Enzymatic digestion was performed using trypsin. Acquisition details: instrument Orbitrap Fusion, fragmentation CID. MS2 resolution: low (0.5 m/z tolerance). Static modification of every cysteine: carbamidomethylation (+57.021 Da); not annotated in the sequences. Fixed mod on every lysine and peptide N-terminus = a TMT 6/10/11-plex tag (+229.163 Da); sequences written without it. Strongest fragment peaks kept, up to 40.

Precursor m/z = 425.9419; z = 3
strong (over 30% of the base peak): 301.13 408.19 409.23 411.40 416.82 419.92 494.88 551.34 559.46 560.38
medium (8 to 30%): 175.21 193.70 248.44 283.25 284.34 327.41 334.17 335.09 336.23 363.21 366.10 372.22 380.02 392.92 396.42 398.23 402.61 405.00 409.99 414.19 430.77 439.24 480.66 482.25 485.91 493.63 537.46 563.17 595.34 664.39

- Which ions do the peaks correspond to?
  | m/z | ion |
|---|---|
| 175.21 | y1 |
| 563.17 | y4 |
| 664.39 | y5 |
| 193.70 | b1 2+ |
| 430.77 | b5 2+ |
| 494.88 | b6 2+ |
| 551.34 | b7 2+ |
| 398.23 | y3-H2O |
| 482.25 | b2-NH3 |
| 595.34 | b3-NH3 |
| 419.92 | p-H2O 3+ |

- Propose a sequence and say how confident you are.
  RLITFQLR
Est. probability: 0.99

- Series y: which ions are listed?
  y1, y4 and y5.